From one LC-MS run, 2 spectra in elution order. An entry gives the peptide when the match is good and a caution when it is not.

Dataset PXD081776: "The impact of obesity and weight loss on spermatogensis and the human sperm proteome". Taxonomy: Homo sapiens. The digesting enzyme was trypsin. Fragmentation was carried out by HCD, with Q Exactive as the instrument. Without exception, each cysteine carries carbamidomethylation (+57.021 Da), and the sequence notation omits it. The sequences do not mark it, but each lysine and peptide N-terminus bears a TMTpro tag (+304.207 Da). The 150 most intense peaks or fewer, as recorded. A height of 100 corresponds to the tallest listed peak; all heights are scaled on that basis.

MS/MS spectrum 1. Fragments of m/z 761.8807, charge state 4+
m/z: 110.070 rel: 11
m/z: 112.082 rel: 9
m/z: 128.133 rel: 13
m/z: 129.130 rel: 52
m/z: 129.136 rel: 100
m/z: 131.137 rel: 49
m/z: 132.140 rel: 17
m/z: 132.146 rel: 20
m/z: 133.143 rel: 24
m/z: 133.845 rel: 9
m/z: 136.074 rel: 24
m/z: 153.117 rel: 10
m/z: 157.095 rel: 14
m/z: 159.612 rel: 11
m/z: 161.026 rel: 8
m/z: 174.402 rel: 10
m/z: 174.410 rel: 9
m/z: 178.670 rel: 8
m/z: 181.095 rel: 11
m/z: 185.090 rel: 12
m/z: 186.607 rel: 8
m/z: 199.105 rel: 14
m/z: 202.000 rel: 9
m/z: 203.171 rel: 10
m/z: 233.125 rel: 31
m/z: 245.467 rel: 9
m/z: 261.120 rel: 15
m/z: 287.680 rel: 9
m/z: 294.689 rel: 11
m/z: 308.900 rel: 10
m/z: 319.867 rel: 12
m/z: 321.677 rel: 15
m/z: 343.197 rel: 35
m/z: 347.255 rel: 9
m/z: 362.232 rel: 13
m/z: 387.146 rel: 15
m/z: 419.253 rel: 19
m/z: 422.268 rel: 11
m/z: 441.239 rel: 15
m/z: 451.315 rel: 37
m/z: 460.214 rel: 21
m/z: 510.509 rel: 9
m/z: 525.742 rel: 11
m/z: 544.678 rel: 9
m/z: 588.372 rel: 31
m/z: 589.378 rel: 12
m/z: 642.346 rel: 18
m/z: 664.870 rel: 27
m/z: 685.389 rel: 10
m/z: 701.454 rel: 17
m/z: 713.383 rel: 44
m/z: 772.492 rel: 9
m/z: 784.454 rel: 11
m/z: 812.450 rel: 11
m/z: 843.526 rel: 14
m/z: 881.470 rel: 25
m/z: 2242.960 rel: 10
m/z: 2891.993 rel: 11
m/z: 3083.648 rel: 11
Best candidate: GGPGS[+79.9663]AVSPYPTFNPSSDVAALHK
Estimated probability: 0.90
PTMs: phosphorylation on S5
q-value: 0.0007
Organism: Homo sapiens
Marked peaks: 110.070 = immonium H | 128.133 = tag reporter | 129.130 = tag reporter | 129.136 = tag reporter | 131.137 = tag reporter | 132.140 = tag reporter | 132.146 = tag reporter | 133.143 = tag reporter | 136.074 = immonium Y | 157.095 = SP-CO internal | 181.095 = PT-H2O internal | 185.090 = SP internal | 199.105 = PT internal | 233.125 = PY-CO internal | 261.120 = PY internal | 294.689 = y2 2+ | 362.232 = b1 | 387.146 = PSSD internal | 419.253 = b2 | 422.268 = y5 2+ | 451.315 = y1 | 460.214 = PTFN internal | 588.372 = y2 | 589.378 = y2 isotope | 642.346 = b5-H3PO4 | 664.870 = y10 2+ | 701.454 = y3 | 713.383 = b6-H3PO4 | 772.492 = y4 | 812.450 = b7-H3PO4 | 843.526 = y5

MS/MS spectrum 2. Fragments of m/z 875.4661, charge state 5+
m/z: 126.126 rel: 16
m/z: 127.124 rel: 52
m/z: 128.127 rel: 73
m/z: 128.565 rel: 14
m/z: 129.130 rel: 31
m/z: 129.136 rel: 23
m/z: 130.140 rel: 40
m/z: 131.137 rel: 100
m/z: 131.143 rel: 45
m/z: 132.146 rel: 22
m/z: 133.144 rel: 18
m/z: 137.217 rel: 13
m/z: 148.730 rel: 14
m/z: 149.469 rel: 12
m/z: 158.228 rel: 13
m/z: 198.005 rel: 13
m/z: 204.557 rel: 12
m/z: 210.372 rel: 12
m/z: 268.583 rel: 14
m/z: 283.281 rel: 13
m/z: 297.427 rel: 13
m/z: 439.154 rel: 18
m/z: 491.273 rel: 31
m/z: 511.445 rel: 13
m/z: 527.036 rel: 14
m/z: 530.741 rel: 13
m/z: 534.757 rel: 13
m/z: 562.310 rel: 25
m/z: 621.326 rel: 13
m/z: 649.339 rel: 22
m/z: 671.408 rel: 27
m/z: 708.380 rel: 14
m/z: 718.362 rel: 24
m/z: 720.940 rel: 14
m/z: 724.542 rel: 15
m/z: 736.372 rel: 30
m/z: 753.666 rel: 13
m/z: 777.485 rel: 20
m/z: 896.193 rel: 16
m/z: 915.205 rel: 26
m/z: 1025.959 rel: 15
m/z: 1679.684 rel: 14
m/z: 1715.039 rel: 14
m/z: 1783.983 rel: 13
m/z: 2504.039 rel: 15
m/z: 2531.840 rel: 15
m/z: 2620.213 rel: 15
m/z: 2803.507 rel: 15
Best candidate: DAASSSS[+79.9663]EGNLNLGSLEEKEIIVIKDTEK
Estimated probability: 0.50
Could also be: DAASSS[+79.9663]SEGNLNLGSLEEKEIIVIKDTEK, 0.30; DAASSSSEGNLNLGS[+79.9663]LEEKEIIVIKDTEK, 0.10
Too few site-determining ions to place the modification firmly.
Organism: Homo sapiens
Marked peaks (best match): 126.126 = tag reporter | 127.124 = tag reporter | 128.127 = tag reporter | 129.130 = tag reporter | 129.136 = tag reporter | 130.140 = tag reporter | 131.137 = tag reporter | 131.143 = tag reporter | 132.146 = tag reporter | 133.144 = tag reporter | 491.273 = b2 | 562.310 = b3 | 649.339 = b4 | 671.408 = y6 2+ | 708.380 = a5 | 718.362 = b5-H2O | 720.940 = y7 2+ | 736.372 = b5 | 777.485 = y8 2+ | 896.193 = y15 3+ | 915.205 = y16 3+